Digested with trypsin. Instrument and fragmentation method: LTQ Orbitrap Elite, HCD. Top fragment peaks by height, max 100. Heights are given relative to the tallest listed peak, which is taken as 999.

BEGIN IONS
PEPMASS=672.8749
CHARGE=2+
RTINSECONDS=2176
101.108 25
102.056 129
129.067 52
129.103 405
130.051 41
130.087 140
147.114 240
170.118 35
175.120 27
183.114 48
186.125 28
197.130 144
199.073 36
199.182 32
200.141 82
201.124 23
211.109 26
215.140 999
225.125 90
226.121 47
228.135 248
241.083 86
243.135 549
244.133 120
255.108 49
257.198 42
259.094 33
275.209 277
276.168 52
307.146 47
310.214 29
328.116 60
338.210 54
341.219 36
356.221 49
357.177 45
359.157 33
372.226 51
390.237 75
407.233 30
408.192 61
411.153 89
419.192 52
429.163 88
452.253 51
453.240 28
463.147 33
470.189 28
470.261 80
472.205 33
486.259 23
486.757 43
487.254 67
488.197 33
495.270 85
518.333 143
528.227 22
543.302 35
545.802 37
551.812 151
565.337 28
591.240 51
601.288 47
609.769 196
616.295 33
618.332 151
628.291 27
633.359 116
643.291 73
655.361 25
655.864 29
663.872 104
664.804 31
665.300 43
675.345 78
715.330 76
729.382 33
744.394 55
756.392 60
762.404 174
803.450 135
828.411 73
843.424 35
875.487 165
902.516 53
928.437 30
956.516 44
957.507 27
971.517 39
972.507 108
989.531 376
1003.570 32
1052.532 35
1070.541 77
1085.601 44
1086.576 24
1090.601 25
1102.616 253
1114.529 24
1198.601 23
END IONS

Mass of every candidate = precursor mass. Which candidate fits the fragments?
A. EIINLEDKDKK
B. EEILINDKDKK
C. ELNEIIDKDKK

A, which is EIINLEDKDKK. Matched b and y ions stand at 15 for A, 7 for B and 10 for C.

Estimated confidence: 0.99
Annotation:
ion	m/z
Imm-K	101.108
a1	102.056
y1-H2O	129.103
y1-NH3	130.087
y1	147.114
int IN-CO	200.141
a2	215.140
b2-H2O	225.125
int IN	228.135
b2	243.135
int DK	244.133
y2-H2O	257.198
y2	275.209
b3-H2O	338.210
int IIN	341.219
b3	356.221
int NLE	357.177
int DKD	359.157
y3-H2O	372.226
y3	390.237
b4-H2O	452.253
b4-NH3	453.240
b4	470.261
int NLED	472.205
int LEDK	486.259
y8-NH3²⁺	486.757
int DKDK	487.254
y8²⁺	495.270
y4	518.333
y9-NH3²⁺	543.302
y9²⁺	551.812
b5-H2O	565.337
y5	633.359
precursor-H2O²⁺	663.872
y6-H2O	744.394
y6	762.404
y7	875.487
y8-H2O	971.517
y8-NH3	972.507
y8	989.531
b9-H2O	1052.532
b9	1070.541
y9	1102.616